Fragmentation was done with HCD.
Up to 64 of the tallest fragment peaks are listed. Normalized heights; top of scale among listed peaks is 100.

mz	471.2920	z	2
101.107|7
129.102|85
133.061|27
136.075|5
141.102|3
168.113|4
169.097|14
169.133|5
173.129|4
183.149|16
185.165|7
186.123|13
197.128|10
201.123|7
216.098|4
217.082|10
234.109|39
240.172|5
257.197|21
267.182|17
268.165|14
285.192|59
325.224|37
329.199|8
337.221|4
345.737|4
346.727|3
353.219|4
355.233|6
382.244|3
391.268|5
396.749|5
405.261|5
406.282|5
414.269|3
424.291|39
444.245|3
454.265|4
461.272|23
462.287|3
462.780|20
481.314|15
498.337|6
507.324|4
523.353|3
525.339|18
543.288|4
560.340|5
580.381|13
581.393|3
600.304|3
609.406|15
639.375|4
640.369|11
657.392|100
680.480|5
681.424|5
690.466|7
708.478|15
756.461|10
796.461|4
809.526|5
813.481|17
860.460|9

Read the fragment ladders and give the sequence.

The precursor appears at m/z 471.2920 with charge 2+; its neutral mass is 940.569 Da.

y series, read from the C-terminus, starting from water plus a proton (19.018):
y1 133.061: +114.043 = N
y2 234.109: +101.048 = T
y4 461.272: +227.163 = perhaps K + V (order unknown)
y5 560.340: +99.068 = V
y6 657.392: +97.052 = P
y7 756.461: +99.069 = V
y8 813.481: +57.020 = G
Intact peptide (MH+) less the final y ion: 128.10 = K

b fragments, read from the N-terminus, starting with one proton (1.007):
b2 186.123: +185.116 = perhaps G + K (order unknown)
b3 285.192: +99.069 = V
b4 382.244: +97.052 = P
b5 481.314: +99.070 = V
b6 609.406: +128.092 = K
b7 708.478: +99.072 = V
b8 809.526: +101.048 = T
(MH+ - H2O) less the final b ion: 114.04 = N

The matched sequence, KGVPVKVTN, has a theoretical mass of 940.571 Da.

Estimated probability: 0.99
Ion assignments: 101.107: a1, 133.061: y1, 168.113: b2-H2O, 169.097: b2-NH3, 169.133: internal-VP-CO, 173.129: internal-VT-CO, 186.123: b2, 197.128: internal-VP, 201.123: internal-VT, 216.098: y2-H2O, 217.082: y2-NH3, 234.109: y2, 257.197: a3, 267.182: b3-H2O, 268.165: b3-NH3, 285.192: b3, 325.224: internal-PVK, 329.199: y6^2+, 345.737: b7-H2O^2+, 353.219: internal-GVPV, 382.244: b4, 396.749: b8-NH3^2+, 405.261: b8^2+, 424.291: internal-VPVK, 444.245: y4-NH3, 461.272: y4, 462.287: precursor-H2O^2+, 462.780: precursor-NH3^2+, 481.314: b5, 525.339: internal-PVKVT, 560.340: y5, 609.406: b6, 640.369: y6-NH3, 657.392: y6, 680.480: a7, 690.466: b7-H2O, 708.478: b7, 756.461: y7, 796.461: y8-NH3, 809.526: b8, 813.481: y8